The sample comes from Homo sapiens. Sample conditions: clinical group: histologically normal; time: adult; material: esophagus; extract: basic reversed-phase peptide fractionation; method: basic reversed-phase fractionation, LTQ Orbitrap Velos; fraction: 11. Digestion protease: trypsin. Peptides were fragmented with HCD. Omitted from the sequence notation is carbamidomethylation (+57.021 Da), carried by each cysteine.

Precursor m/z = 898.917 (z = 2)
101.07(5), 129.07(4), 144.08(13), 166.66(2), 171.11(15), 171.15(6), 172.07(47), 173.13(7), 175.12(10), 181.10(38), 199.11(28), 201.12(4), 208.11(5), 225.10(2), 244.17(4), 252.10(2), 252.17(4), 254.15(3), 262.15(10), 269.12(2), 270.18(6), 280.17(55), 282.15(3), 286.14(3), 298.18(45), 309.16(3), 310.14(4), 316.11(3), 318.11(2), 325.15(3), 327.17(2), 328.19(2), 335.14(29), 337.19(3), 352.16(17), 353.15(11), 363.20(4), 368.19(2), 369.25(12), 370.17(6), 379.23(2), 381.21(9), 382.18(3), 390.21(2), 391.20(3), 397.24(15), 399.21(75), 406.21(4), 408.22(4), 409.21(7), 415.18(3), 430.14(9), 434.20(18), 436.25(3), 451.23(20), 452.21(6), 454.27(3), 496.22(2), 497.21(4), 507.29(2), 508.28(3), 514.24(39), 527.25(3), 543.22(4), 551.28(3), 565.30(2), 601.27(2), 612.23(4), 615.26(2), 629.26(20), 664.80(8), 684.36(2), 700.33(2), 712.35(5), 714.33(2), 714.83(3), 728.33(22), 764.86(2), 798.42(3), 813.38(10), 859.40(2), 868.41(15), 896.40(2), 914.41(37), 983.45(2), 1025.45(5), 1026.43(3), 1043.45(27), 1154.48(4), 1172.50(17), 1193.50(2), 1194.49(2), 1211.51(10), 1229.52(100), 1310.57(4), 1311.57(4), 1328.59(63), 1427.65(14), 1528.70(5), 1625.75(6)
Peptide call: [Carbamyl]-QPTVVGEEWVDDHSR (very strong)
PTMs: carbamylation on the N-terminus
Elemental formula: C76H113N23O28
Theoretical neutral mass: 1795.8125 Da
Protein match: Cornulin (CRNN, Q9UBG3)
Residues the ladder does not order: none
Marked peaks: 1229.52 = y10; 399.21 = y3; 1328.59 = y11; 280.17 = int PTV-H2O; 172.07 = b1; 298.18 = int PTV; 514.24 = y4; 181.10 = int PT-H2O; 914.41 = y7; 199.11 = int PT; 1043.45 = y8; 728.33 = y6; 629.26 = y5; 451.23 = b4-H2O; 1172.50 = y9; 352.16 = b3-H2O; 397.24 = int PTVV; 171.11 = int PT-CO; 1427.65 = y12; 144.08 = a1; 353.15 = b3-NH3; 175.12 = y1; 262.15 = y2; 813.38 = y14^2; 1211.51 = y10-H2O; 664.80 = y11^2; 173.13 = int TV-CO; 452.21 = b4-NH3; 370.17 = b3; 1625.75 = y14; 101.07 = imm Q; 1528.70 = y13; 1025.45 = y8-H2O; 201.12 = int TV; 1311.57 = y11-NH3; 612.23 = y5-NH3; 1154.48 = y9-H2O; 1310.57 = y11-H2O; 497.21 = y4-NH3; 415.18 = int VGEE; 382.18 = y3-NH3; 1026.43 = y8-NH3; 714.83 = y12^2 13C; 454.27 = int PTVVG; 286.14 = int VGE; 316.11 = int GEE; 551.28 = b5-NH3; 714.33 = y12^2; 615.26 = y10^2; 896.40 = y7-H2O; 269.12 = b2; 764.86 = y13^2; 225.10 = int HS; 252.10 = b2-NH3; 496.22 = y4-H2O